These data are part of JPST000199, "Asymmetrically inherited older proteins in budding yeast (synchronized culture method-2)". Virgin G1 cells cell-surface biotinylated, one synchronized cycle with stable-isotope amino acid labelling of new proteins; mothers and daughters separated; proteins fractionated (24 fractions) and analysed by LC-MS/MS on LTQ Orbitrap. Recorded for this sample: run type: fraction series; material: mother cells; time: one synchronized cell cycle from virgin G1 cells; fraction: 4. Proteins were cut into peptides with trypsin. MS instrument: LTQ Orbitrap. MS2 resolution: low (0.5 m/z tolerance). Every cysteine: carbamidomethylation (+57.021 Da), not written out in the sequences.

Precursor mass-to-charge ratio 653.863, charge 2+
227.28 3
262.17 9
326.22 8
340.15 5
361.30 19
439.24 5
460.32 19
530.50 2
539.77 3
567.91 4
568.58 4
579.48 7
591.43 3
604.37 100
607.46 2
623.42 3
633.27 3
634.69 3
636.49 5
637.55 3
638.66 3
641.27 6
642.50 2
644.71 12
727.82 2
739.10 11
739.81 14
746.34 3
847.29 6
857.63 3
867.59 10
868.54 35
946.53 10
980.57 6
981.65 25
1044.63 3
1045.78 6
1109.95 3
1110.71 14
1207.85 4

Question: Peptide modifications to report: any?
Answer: Yes. Present: a heavy SILAC label on R11.

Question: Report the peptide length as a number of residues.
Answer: 11 amino acid residues.

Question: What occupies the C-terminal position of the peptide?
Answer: Arginine (R)

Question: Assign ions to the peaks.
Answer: 579.48 (y_5), 868.54 (y_7 +EC), 981.65 (y_8 +I), 1110.71 (y_9 +E), 1207.85 (y_10 +P), 604.37 (y_10^2), 326.22 (b_3 +VPE), 439.24 (b_4 +I), 568.58 (b_5 +E), 361.30 (y_6-18^2), 644.71 (precursor-18^2)

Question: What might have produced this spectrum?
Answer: VPEIECLVVSR[Label:13C(6)]
Confidence: confident

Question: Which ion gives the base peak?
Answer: That peak, m/z 604.37, is y_10^2: the last 10 residues (PEIECLVVSR), charge 2+.

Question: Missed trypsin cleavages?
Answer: Zero missed sites.

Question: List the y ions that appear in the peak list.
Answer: y5, y7, y8, y9 and y10.

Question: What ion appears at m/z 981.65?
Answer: The peak at m/z 981.65 is assigned to y_8, which represents the last 8 residues (IECLVVSR), charge 1+.